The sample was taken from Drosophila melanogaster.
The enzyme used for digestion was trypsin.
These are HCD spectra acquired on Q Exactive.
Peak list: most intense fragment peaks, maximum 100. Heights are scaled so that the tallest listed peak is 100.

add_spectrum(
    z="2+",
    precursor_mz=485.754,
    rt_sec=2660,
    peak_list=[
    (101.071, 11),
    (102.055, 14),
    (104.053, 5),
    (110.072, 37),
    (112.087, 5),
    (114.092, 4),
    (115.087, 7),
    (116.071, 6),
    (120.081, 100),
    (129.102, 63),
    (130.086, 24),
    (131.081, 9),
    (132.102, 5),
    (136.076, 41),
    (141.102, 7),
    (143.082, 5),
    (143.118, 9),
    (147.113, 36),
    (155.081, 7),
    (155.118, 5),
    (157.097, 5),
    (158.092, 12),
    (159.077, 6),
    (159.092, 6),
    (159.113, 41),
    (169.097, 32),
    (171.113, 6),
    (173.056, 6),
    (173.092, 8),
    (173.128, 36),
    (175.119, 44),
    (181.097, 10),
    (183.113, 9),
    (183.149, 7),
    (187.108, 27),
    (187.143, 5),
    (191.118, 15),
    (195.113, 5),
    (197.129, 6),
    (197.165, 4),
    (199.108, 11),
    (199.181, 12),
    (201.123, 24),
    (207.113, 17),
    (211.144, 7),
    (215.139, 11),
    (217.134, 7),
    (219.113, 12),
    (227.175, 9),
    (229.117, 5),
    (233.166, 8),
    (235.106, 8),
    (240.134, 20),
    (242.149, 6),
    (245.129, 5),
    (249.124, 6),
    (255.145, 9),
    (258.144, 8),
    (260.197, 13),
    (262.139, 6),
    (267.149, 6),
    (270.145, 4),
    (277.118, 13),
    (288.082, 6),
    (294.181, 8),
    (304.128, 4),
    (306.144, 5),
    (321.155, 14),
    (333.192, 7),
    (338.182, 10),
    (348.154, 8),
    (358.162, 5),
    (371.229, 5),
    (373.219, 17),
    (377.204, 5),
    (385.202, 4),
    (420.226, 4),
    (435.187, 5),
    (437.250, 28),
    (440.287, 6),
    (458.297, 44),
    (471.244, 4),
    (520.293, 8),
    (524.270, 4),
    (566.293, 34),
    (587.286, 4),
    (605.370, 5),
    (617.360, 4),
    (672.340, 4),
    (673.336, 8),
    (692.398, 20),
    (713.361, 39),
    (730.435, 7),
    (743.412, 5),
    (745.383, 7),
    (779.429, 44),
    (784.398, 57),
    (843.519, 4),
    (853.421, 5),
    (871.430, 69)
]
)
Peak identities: 175.12 is y1 +R, 338.18 is y2 +Y, 437.25 is y3 +V, 566.29 is y4 +E, 713.36 is y5 +F, 784.40 is y6 +A, 871.43 is y7 +S, 187.11 is b2 +VS, 258.14 is b3 +A, 158.09 is y1-17, 321.16 is y2-17, 420.23 is y3-17, 853.42 is y7-18, 169.10 is b2-18, 240.13 is b3-18, 159.11 is a2, 131.08 is internal SA-28, 159.08 is internal SA, 191.12 is internal AF-28, 201.12 is internal EV-28, 219.11 is internal AF, 229.12 is internal EV, 249.12 is internal FE-28, 277.12 is internal FE, 306.14 is internal SAF, 348.15 is internal AFE, 435.19 is internal SAFE, 102.06 is imm(E), 112.09 is imm(R-17), 120.08 is imm(F), 136.08 is imm(Y)
Candidate peptides:
- VSAFEVYR - 99%
Modifications: none; Calculated monoisotopic mass: 969.4920 Da; Share of listed intensity explained: 50%; Backbone bonds with an ion: 7 of 7; Protein match: GH06923p (Reps, Q8MQS4); Location: 762-769; Organism: Drosophila melanogaster